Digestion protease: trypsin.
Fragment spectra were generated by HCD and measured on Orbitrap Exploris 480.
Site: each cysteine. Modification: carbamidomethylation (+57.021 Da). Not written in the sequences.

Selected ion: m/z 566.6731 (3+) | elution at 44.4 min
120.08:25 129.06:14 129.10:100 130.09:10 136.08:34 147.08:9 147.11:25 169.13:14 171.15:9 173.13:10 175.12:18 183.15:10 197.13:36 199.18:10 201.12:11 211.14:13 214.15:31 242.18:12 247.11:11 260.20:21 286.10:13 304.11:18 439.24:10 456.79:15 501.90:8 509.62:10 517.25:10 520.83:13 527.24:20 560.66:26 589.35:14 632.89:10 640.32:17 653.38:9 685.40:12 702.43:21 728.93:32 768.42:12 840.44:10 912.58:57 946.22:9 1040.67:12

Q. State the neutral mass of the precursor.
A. By the relation M = (m/z − 1.00728) × 3, M is 1696.997 Da.

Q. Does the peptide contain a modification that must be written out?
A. No, none to report.

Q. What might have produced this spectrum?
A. QISSEIKPLLSIELK
Estimated confidence: 0.99

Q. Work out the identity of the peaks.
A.
- 147.11: y1
- 260.20: y2
- 589.35: y5
- 702.43: y6
- 912.58: y8
- 456.79: y8 2+
- 1040.67: y9
- 520.83: y9 2+
- 728.93: y13 2+
- 129.10: y1-H2O
- 130.09: y1-NH3
- 242.18: y2-H2O
- 685.40: y6-NH3
- 632.89: y11-H2O 2+
- 527.24: b5-H2O
- 640.32: b6-H2O
- 768.42: b7-H2O
- 214.15: a2
- 560.66: precursor-H2O 3+
- 173.13: internal IS-CO
- 183.15: internal PL-CO
- 201.12: internal IS
- 211.14: internal PL
- 286.10: internal SSE-H2O
- 304.11: internal SSE

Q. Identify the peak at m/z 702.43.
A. The peak at m/z 702.43 comes from y6, that is, the last 6 residues (LSIELK), charge 1+.

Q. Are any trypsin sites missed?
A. Zero missed sites.

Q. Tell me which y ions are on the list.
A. y1, y2, y5, y6, y8, y9 and y13.

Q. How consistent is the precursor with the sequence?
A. Calculated m/z 566.6731 implies an error of 0.0 ppm.